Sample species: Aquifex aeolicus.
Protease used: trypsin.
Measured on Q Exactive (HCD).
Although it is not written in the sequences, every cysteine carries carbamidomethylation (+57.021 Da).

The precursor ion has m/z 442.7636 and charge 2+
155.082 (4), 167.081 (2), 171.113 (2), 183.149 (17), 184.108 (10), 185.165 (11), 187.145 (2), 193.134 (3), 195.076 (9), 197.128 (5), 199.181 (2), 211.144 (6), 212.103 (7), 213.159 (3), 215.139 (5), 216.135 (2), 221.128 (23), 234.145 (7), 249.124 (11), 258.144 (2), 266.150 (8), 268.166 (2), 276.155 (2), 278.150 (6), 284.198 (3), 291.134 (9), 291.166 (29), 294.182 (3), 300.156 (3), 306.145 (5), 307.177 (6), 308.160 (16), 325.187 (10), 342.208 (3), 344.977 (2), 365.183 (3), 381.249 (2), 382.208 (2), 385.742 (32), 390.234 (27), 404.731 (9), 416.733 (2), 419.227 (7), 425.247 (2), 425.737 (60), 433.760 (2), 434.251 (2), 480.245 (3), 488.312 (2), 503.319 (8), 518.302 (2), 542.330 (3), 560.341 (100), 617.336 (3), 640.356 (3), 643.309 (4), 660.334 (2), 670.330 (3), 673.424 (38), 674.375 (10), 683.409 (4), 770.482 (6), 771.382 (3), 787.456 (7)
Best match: NPLGLVGSK 0.99
Elemental formula: C39H69N11O12
Calculated mass: 883.5127 Da
Error: -0.1 ppm
Source protein: Cell division protein FtsA (ftsA, O66808)
Precursor neutral mass: 883.513 Da
Fragment ions: {"y2": 234.145, "y3": 291.166, "y4": 390.234, "y5": 503.319, "y6": 560.341, "y7": 673.424, "y8": 770.482, "y8++": 385.742, "b2": 212.103, "b3": 325.187, "b4": 382.208, "y2-H2O": 216.135, "y6-H2O": 542.330, "b2-NH3": 195.076, "b3-H2O": 307.177, "b3-NH3": 308.160, "b4-NH3": 365.183, "a2": 184.108, "precursor-H2O++": 433.760, "precursor-NH3++": 434.251, "internal-LG": 171.113, "internal-PL-CO": 183.149, "internal-LV-CO": 185.165, "internal-PL": 211.144, "internal-LV": 213.159, "internal-PLG": 268.166, "internal-LGL": 284.198, "internal-PLGL": 381.249}